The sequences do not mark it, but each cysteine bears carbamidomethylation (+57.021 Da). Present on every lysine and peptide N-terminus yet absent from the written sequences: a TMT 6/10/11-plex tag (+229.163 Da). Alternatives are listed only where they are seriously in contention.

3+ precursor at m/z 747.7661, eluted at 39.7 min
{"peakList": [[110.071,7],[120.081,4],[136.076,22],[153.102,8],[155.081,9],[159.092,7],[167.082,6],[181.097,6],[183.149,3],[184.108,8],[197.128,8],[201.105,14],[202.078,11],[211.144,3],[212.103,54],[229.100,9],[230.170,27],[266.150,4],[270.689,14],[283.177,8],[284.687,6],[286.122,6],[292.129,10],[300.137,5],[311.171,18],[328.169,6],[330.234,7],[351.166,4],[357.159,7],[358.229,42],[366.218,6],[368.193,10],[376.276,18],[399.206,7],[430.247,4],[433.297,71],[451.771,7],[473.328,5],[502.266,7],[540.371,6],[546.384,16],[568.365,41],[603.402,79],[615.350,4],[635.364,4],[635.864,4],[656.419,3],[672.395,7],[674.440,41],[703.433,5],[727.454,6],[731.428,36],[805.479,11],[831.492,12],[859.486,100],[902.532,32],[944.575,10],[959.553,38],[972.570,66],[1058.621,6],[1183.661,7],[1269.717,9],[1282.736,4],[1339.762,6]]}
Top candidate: QPIYQIPNVGPMAGIGK [0.99]
Cleavages seen: 14 of 16
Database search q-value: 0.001
Protein match: Type IX secretion system outer membrane channel protein PorV (porV, A0A411DIV8)
Order taken from the database: P2-I3, P7-N8
Fragment annotation: y1 +K at 376.276, y2 +G at 433.297, y3 +I at 546.384, y4 +G at 603.402, y5 +A at 674.440, y6 +M at 805.479, y7 +P at 902.532, y7²⁺ at 451.771, y8 +G at 959.553, y9 +V at 1058.621, y11 +PN at 1269.717, y11²⁺ at 635.364, b1 +Q at 358.229, b3 +PI at 568.365, b4 +Y at 731.428, b5 +Q at 859.486, b6 +I at 972.570, b8 +PN at 1183.661, b9 +V at 1282.736, b10 +G at 1339.762, a1 at 330.234, a3 at 540.371, a4 at 703.433, a5 at 831.492, a6 at 944.575, internal GP at 155.081, internal PI-CO at 183.149, internal PN-CO at 184.108, internal PM-CO at 201.105, internal PI at 211.144, internal PN at 212.103, internal PM at 229.100, internal GPM at 286.122, internal YQ at 292.129, internal PMA at 300.137, internal PNV at 311.171, internal GPMA at 357.159, internal PNVG at 368.193, internal PIYQ at 502.266, internal PIYQI at 615.350, imm Y at 136.076, tag ion at 230.170, y11²⁺ 13C at 635.864

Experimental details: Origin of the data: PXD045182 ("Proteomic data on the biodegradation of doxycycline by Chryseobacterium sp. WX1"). The biological source of the sample is Chryseobacterium sp. P567. Experimental condition: strain: WX1; material: cells; time: 24 h; medium: doxycycline degradation medium. Protease used: trypsin. MS2 spectra: HCD, acquired on Orbitrap Exploris 480.